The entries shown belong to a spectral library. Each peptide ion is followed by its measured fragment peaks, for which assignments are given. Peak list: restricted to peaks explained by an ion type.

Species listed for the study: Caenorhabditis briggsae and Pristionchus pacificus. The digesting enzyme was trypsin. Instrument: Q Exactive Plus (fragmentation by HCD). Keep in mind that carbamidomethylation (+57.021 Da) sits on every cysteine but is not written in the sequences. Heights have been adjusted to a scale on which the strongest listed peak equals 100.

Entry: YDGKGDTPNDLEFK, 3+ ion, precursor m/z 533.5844
120.081 | 18 = imm F / 129.103 | 27 = y1-H2O / 130.086 | 6 = y1-NH3
136.076 | 100 = imm Y / 147.113 | 12 = y1 / 186.123 | 8 = internal-GK
212.103 | 4 = internal-PN / 251.103 | 12 = a2 / 279.097 | 13 = b2
294.181 | 24 = y2 / 358.170 | 5 = internal-DGKG / 405.213 | 5 = y3-H2O
431.719 | 24 = y7^2+ / 536.310 | 11 = y4 / 636.264 | 4 = b6
651.333 | 14 = y5 / 660.825 | 13 = y12^2+ / 709.329 | 6 = y13-H2O^2+
709.830 | 8 = y13-NH3^2+ / 718.341 | 26 = y13^2+ / 719.305 | 7 = b7-H2O
737.309 | 15 = b7 / 765.379 | 16 = y6 / 862.430 | 19 = y7
1135.529 | 9 = y10
Match probability: 0.99

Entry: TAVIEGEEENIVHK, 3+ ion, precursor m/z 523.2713
110.072 | 8 = imm H / 129.102 | 13 = y1-H2O / 130.087 | 8 = y1-NH3
145.097 | 100 = a2 / 147.113 | 21 = y1 / 173.092 | 81 = b2
185.165 | 46 = internal-VI-CO / 187.072 | 8 = internal-EG / 213.160 | 23 = internal-VI
215.139 | 23 = internal-IE-CO / 243.134 | 23 = internal-IE / 266.162 | 7 = y2-H2O
272.160 | 20 = b3 / 284.172 | 24 = y2 / 383.238 | 15 = y3
527.760 | 24 = y9^2+ / 583.278 | 27 = y10-H2O^2+ / 592.284 | 29 = y10^2+
610.370 | 8 = y5 / 648.825 | 39 = y11^2+ / 698.362 | 19 = y12^2+
739.411 | 8 = y6 / 868.456 | 14 = y7 / 1054.518 | 30 = y9
1183.555 | 25 = y10
Match probability: 0.99

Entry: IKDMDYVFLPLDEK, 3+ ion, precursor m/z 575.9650
120.081 | 51 = imm F / 129.102 | 10 = y1-H2O / 136.076 | 17 = imm Y
147.113 | 4 = y1 / 183.149 | 6 = internal-LP-CO / 211.144 | 4 = internal-LP
229.119 | 4 = internal-LD / 233.165 | 11 = internal-FL-CO / 258.145 | 7 = y2-H2O
261.160 | 6 = internal-FL / 276.156 | 12 = y2 / 301.163 | 18 = y5^2+
326.171 | 14 = internal-PLD / 357.706 | 3 = y6^2+ / 362.101 | 4 = internal-DMD
391.183 | 12 = y3 / 455.214 | 9 = internal-PLDE / 504.266 | 5 = y4
525.167 | 4 = internal-DMDY / 583.309 | 5 = y5-H2O / 601.320 | 100 = y5
603.286 | 4 = b5 / 714.404 | 18 = y6 / 766.344 | 22 = b6
861.473 | 29 = y7 / 865.412 | 22 = b7 / 1012.482 | 18 = b8
Match probability: 0.99